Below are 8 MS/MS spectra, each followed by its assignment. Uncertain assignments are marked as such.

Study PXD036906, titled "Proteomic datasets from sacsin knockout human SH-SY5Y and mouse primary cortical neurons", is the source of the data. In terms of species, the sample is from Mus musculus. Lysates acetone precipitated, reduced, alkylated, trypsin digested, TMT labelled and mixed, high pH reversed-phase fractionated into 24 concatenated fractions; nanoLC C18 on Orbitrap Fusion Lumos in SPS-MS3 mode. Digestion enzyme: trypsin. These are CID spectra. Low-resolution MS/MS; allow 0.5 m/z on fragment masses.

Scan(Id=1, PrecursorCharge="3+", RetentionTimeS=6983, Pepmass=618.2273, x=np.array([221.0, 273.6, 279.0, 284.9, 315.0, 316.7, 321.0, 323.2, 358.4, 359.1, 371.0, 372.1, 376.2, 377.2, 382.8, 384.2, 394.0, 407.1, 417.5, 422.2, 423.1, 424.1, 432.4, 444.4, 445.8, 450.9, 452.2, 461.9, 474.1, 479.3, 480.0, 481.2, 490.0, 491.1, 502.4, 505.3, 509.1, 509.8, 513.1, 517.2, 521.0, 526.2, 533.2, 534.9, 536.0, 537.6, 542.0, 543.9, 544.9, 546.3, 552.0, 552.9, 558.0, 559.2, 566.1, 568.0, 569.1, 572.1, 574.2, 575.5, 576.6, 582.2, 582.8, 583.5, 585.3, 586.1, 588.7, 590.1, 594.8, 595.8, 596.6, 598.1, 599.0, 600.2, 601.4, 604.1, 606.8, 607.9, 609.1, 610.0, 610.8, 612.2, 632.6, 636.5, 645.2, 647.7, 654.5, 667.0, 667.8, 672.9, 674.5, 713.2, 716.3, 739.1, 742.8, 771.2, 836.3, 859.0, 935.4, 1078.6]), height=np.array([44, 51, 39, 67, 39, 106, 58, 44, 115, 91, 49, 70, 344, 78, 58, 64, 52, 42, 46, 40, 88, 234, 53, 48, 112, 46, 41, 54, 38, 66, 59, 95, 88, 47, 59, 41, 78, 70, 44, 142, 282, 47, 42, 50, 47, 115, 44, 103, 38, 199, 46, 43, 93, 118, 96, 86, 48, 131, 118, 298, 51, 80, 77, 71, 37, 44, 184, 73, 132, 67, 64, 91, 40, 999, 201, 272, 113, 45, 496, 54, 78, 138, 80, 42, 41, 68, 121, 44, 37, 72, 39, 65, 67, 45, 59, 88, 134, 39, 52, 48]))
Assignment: not identified
Measured neutral mass: 1851.660 Da

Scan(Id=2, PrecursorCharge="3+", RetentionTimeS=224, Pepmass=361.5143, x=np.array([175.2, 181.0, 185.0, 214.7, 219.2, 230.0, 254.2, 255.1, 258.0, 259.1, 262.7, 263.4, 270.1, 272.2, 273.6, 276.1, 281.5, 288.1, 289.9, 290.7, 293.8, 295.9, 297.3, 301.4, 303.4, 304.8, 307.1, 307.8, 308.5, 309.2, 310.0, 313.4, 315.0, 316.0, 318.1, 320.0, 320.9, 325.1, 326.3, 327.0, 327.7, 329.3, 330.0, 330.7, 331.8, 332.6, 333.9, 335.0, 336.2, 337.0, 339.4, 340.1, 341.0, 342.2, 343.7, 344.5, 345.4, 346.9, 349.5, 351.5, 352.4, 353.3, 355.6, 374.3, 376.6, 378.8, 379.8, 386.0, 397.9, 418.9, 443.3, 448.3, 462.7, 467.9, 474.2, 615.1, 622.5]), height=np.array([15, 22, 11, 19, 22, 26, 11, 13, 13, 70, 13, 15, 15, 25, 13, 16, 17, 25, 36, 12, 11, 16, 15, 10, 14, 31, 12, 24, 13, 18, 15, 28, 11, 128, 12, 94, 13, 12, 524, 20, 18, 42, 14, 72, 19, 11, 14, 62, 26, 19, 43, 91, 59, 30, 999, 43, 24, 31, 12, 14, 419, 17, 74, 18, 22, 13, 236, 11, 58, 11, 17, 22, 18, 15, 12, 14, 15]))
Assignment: no confident match
Measured neutral mass: 1081.521 Da

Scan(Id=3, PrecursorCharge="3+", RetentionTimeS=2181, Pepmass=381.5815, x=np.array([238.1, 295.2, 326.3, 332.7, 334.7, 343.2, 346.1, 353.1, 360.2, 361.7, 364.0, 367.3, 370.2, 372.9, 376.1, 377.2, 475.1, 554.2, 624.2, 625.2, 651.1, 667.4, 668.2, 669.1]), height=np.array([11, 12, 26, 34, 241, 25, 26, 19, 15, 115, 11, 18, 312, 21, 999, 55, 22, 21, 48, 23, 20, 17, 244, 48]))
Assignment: no confident match
Measured neutral mass: 1141.723 Da

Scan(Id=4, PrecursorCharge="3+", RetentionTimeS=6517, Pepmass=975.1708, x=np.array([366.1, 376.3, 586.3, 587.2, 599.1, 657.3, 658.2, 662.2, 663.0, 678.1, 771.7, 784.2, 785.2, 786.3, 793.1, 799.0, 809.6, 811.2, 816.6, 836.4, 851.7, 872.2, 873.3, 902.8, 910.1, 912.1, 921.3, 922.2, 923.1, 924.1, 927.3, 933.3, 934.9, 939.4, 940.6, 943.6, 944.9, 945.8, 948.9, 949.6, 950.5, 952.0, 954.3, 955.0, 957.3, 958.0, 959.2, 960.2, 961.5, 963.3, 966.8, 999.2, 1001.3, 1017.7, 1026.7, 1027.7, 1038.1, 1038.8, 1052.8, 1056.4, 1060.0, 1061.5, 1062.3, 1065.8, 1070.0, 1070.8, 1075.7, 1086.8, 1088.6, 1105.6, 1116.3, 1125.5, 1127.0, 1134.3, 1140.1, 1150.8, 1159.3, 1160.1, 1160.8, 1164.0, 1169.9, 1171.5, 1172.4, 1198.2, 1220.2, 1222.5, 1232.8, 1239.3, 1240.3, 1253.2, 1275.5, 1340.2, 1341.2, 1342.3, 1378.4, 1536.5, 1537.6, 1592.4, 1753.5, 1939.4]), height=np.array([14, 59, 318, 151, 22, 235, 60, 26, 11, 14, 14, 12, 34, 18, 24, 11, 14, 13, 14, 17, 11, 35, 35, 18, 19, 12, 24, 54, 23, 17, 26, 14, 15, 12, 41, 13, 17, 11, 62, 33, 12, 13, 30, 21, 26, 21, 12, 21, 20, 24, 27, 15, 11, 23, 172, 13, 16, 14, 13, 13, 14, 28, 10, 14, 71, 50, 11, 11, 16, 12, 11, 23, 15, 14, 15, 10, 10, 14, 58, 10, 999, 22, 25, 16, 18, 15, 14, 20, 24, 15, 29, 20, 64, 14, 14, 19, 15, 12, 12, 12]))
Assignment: [TMT6plex]-GIYVMESDDTPVTDADLSQAPIK[TMT6plex] (confidence 0.98)
Mods: a TMT 6/10/11-plex tag on the N-terminus and a TMT 6/10/11-plex tag on K23
Backbone bonds with an ion: 11 of 22
Measured neutral mass: 2922.491 Da
Order not shown by the fragments: G1-V4, T10-D14, A15-L17, P21-I22
What each peak is: 376.3: y1; 586.3: y3; 587.2: y3 isotope; 657.3: y4; 658.2: y4 isotope; 662.2: b4; 785.2: y5; 786.3: y5 isotope; 793.1: b5; 872.2: y6; 922.2: b6; 923.1: b6 isotope; 948.9: y16-H2O(2+); 958.0: y16(2+); 1026.7: b17(2+); 1070.0: b18(2+); 1169.9: b20(2+); 1171.5: y9; 1239.3: b9

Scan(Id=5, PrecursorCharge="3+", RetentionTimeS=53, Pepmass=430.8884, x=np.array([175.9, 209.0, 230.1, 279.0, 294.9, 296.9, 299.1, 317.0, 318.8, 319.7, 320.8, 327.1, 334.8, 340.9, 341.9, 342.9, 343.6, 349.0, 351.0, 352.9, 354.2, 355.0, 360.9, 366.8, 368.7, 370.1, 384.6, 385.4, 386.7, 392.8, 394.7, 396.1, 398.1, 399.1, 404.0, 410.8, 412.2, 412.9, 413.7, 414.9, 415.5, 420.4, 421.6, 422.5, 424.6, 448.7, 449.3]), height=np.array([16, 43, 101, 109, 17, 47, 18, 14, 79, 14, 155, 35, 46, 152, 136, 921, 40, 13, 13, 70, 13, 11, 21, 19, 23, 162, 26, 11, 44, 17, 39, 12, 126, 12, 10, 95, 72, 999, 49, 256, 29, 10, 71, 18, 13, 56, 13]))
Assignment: none found
Measured neutral mass: 1289.643 Da

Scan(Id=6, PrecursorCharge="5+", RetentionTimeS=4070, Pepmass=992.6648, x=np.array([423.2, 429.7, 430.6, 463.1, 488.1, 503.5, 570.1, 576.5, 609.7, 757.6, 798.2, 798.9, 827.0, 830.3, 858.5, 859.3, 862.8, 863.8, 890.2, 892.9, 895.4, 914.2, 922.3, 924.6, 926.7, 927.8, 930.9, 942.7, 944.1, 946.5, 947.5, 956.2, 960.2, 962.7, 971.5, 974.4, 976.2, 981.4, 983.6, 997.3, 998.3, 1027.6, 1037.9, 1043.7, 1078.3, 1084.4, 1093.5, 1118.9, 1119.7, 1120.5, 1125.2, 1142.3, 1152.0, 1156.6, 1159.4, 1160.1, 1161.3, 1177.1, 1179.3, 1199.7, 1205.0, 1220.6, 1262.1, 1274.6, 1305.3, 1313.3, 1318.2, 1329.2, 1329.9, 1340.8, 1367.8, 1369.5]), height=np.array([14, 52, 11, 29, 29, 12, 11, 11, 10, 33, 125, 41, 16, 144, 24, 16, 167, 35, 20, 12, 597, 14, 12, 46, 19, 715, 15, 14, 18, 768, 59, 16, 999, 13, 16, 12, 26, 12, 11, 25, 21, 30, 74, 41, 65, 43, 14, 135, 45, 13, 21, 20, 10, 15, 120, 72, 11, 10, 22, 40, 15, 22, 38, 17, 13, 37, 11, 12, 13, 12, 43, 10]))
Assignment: no confident match
Measured neutral mass: 4958.288 Da

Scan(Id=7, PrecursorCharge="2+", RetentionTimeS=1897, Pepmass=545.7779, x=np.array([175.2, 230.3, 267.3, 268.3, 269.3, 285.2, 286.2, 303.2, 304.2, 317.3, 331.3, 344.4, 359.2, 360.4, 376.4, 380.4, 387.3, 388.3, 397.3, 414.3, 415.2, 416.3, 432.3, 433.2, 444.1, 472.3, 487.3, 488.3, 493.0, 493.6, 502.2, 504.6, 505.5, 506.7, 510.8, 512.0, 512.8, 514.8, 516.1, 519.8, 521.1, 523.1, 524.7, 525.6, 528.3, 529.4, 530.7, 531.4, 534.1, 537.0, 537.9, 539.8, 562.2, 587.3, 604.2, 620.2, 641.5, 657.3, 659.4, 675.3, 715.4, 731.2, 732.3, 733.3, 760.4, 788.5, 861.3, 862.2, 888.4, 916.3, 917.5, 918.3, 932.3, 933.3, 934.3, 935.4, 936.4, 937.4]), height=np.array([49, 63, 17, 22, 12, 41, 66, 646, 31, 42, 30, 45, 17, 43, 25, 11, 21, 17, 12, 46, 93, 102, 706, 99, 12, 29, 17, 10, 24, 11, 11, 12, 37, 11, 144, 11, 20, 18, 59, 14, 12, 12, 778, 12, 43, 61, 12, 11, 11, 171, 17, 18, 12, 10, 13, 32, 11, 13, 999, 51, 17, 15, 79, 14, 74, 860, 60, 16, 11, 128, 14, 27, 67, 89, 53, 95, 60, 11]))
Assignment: [TMT6plex]-WAEDGQR (confidence 0.30); else other (confidence 0.70)
Measured neutral mass: 1089.541 Da
What each peak is: 175.2: y1; 285.2: y2-H2O; 286.2: y2-NH3; 303.2: y2; 360.4: y3; 416.3: b1; 537.0: prec-H2O(2+); 675.3: y6; 760.4: a5; 788.5: b5; 916.3: b6; 917.5: b6 isotope

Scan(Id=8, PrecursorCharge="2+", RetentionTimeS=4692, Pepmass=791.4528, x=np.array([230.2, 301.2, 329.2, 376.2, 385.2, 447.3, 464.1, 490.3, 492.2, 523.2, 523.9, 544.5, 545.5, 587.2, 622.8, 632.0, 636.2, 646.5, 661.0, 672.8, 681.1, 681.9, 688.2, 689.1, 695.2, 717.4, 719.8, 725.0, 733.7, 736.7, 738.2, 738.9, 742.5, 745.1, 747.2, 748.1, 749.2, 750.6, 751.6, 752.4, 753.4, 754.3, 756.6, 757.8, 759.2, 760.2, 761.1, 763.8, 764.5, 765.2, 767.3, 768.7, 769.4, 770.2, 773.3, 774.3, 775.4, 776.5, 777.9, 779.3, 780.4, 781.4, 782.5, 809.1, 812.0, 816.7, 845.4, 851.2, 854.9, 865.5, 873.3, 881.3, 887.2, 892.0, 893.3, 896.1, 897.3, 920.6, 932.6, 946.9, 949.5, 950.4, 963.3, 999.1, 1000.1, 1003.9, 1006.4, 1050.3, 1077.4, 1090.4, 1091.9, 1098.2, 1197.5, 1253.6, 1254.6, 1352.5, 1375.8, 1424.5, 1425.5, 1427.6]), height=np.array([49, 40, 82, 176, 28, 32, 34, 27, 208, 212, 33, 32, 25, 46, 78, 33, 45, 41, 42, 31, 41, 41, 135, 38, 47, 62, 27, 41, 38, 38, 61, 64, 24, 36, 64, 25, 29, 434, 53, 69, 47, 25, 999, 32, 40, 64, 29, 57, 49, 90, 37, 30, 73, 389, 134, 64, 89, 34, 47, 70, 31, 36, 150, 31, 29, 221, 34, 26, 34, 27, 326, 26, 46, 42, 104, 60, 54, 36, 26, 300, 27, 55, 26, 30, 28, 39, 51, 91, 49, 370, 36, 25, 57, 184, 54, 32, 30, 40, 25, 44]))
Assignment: [TMT6plex]-VYPQAVYFPIR (confidence 0.35); else other (confidence 0.65)
Measured neutral mass: 1580.891 Da
What each peak is: 301.2: a1; 329.2: b1; 385.2: y3; 464.1: a2; 492.2: b2; 695.2: y5; 717.4: b4; 770.2: b5-H2O; 782.5: prec-H2O(2+); 865.5: y7; 1050.3: b7; 1090.4: y9; 1197.5: b8; 1253.6: y10; 1254.6: y10 isotope